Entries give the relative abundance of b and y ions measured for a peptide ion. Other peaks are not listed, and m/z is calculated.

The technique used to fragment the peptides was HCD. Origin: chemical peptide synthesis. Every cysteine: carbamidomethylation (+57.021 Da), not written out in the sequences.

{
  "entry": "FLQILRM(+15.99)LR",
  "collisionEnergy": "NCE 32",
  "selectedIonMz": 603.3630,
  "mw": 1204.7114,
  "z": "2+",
  "m_z": [175.119, 261.160, 288.203, 389.218, 409.257, 435.238, 473.287, 502.302, 529.829, 771.488, 918.523],
  "i": [100, 86, 8, 24, 3, 6, 5, 9, 11, 5, 4],
  "ion": ["y1", "b2", "y2", "b3", "y6 2+", "y3", "y7 2+", "b4", "y8 2+", "b6", "b7"]
}

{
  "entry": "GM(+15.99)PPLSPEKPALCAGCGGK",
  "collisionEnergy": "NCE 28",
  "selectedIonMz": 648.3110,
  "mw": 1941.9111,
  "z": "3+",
  "m_z": [147.113, 204.134, 205.064, 261.156, 411.683, 421.186, 478.208, 495.728, 512.254, 549.245, 559.776, 599.286, 617.829, 672.824, 709.276, 716.340, 772.882, 821.408, 869.934, 893.397, 990.450, 1344.640],
  "i": [3, 1, 25, 1, 1, 1, 2, 9, 1, 5, 2, 3, 1, 9, 7, 10, 4, 23, 100, 1, 8, 1],
  "ion": ["y1", "y2", "b2", "y3", "y8 2+", "y4", "y5", "y10 2+", "b5", "y6", "y11 2+", "b6", "b12 2+", "y13 2+", "y7", "y14 2+", "y15 2+", "y16 2+", "y17 2+", "y9", "y10", "y13"]
}

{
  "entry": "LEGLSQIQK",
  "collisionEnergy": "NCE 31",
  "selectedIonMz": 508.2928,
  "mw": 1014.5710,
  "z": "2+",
  "m_z": [147.113, 243.134, 275.171, 300.155, 388.255, 413.239, 451.751, 516.314, 603.346, 628.330, 716.430, 773.452, 902.494],
  "i": [13, 47, 10, 17, 7, 2, 1, 5, 29, 4, 5, 100, 25],
  "ion": ["y1", "b2", "y2", "b3", "y3", "b4", "y8 2+", "y4", "y5", "b6", "y6", "y7", "y8"]
}

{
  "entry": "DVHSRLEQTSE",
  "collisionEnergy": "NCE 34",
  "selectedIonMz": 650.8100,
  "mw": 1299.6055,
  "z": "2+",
  "m_z": [148.060, 215.103, 235.092, 298.151, 336.140, 352.162, 354.693, 419.214, 439.194, 464.199, 475.233, 483.244, 533.767, 543.762, 577.283, 593.297, 595.295, 708.379, 837.421, 862.427, 949.458, 965.480, 1066.528, 1086.517, 1153.560],
  "i": [52, 9, 78, 6, 17, 58, 3, 29, 8, 7, 3, 100, 51, 88, 15, 11, 22, 11, 51, 12, 66, 38, 9, 26, 3],
  "ion": ["y1", "b2", "y2", "b5 2+", "y3", "b3", "b6 2+", "b7 2+", "b4", "y4", "y8 2+", "b8 2+", "b9 2+", "y9 2+", "b10 2+", "y10 2+", "b5", "b6", "b7", "y7", "y8", "b8", "b9", "y9", "b10"]
}

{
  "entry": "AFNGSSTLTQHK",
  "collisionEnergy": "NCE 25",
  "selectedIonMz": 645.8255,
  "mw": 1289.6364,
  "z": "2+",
  "m_z": [147.113, 219.113, 284.172, 333.156, 390.177, 412.230, 451.241, 477.209, 479.751, 513.278, 536.773, 610.307, 626.362, 727.410, 814.442, 901.474, 958.495, 1007.479, 1072.538, 1144.538],
  "i": [12, 31, 17, 12, 9, 10, 4, 7, 16, 26, 100, 36, 12, 21, 41, 22, 52, 4, 53, 5],
  "ion": ["y1", "b2", "y2", "b3", "b4", "y3", "y8 2+", "b5", "y9 2+", "y4", "y10 2+", "y11 2+", "y5", "y6", "y7", "y8", "y9", "b10", "y10", "b11"]
}

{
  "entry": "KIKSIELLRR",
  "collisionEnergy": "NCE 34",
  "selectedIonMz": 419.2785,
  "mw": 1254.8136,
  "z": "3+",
  "m_z": [175.119, 242.186, 279.198, 331.220, 343.719, 400.261, 443.777, 507.825, 541.358, 557.388, 564.367, 686.431, 799.515, 886.547],
  "i": [83, 7, 8, 3, 3, 7, 35, 100, 3, 3, 73, 4, 1, 3],
  "ion": ["y1", "b2", "y4 2+", "y2", "y5 2+", "y6 2+", "y7 2+", "y8 2+", "b9 2+", "y4", "y9 2+", "y5", "y6", "y7"]
}

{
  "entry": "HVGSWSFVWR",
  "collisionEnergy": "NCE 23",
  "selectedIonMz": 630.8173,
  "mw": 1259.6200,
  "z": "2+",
  "m_z": [175.119, 237.135, 294.156, 361.198, 381.188, 562.288, 567.267, 694.367, 880.446, 900.436, 967.478, 1024.500, 1086.516, 1123.568],
  "i": [4, 95, 3, 4, 4, 4, 2, 7, 6, 3, 5, 100, 2, 21],
  "ion": ["y1", "b2", "b3", "y2", "b4", "y9 2+", "b5", "y5", "y6", "b8", "y7", "y8", "b9", "y9"]
}

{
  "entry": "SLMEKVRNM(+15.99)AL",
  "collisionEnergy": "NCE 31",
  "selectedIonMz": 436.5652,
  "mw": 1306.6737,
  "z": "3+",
  "m_z": [132.102, 201.123, 203.139, 424.245, 479.761, 488.766, 553.278, 554.286, 589.301, 620.318, 719.387, 847.482, 976.524],
  "i": [100, 78, 56, 55, 35, 18, 25, 63, 15, 39, 52, 61, 46],
  "ion": ["y1", "b2", "y2", "y7 2+", "b8 2+", "y8 2+", "b9 2+", "y9 2+", "b5", "y5", "y6", "y7", "y8"]
}

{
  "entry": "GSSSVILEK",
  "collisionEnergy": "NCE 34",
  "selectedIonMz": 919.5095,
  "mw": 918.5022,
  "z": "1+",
  "m_z": [145.061, 147.113, 232.093, 276.155, 319.125, 389.239, 418.193, 502.324, 531.277, 601.392, 644.361, 688.424, 773.404, 775.456],
  "i": [3, 29, 3, 35, 21, 100, 69, 84, 45, 7, 12, 5, 5, 7],
  "ion": ["b2", "y1", "b3", "y2", "b4", "y3", "b5", "y4", "b6", "y5", "b7", "y6", "b8", "y7"]
}

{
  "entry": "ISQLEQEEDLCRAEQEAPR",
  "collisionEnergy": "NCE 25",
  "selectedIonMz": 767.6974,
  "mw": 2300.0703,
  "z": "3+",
  "m_z": [175.119, 201.123, 272.172, 329.182, 343.209, 442.266, 478.749, 558.764, 571.309, 600.310, 615.306, 672.820, 729.353, 737.341, 800.390, 801.862, 865.892, 930.413, 986.955, 1050.984],
  "i": [8, 60, 8, 100, 12, 26, 9, 11, 8, 9, 20, 16, 7, 34, 11, 37, 54, 81, 93, 50],
  "ion": ["y1", "b2", "y2", "b3", "y3", "b4", "y8 2+", "y9 2+", "b5", "y5", "y10 2+", "y11 2+", "y6", "y12 2+", "y7", "y13 2+", "y14 2+", "y15 2+", "y16 2+", "y17 2+"]
}

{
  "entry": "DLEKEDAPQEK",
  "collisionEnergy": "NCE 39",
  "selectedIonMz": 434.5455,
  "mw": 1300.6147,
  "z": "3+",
  "m_z": [147.113, 229.118, 251.137, 276.155, 308.153, 358.161, 404.214, 472.738, 486.256, 501.267, 572.304, 615.298, 687.331, 730.325, 816.373, 944.468],
  "i": [21, 18, 24, 30, 1, 3, 15, 4, 1, 100, 23, 7, 11, 14, 15, 1],
  "ion": ["y1", "b2", "y4 2+", "y2", "b5 2+", "b3", "y3", "y8 2+", "b4", "y4", "y5", "b5", "y6", "b6", "y7", "y8"]
}

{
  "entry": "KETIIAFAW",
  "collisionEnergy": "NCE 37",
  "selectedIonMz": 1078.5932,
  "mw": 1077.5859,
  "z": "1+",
  "m_z": [205.097, 258.145, 276.134, 359.193, 472.277, 585.361, 656.398, 803.466, 874.503],
  "i": [27, 100, 16, 46, 48, 14, 15, 5, 3],
  "ion": ["y1", "b2", "y2", "b3", "b4", "b5", "b6", "b7", "b8"]
}